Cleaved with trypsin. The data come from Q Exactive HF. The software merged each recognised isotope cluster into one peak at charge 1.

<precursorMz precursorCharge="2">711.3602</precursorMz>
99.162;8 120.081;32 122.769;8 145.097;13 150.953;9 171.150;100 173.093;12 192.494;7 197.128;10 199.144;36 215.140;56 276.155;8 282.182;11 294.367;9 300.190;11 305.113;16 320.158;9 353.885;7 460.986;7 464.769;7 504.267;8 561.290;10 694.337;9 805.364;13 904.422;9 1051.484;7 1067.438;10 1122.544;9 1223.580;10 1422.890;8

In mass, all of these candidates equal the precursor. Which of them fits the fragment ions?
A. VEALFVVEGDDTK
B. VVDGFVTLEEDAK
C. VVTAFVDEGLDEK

C, peptide VVTAFVDEGLDEK. Looking at matched b and y ions, we get 0 for A, 2 for B and 10 for C.

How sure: near certain
Peak identities:
120.081	imm. F
145.097	int TA-CO
171.150	a2
173.093	int TA
199.144	b2
276.155	y2
282.182	b3-H2O
300.190	b3
320.158	int TAF
504.267	y4
561.290	y5
805.364	y7
904.422	y8
1051.484	y9
1122.544	y10
1223.580	y11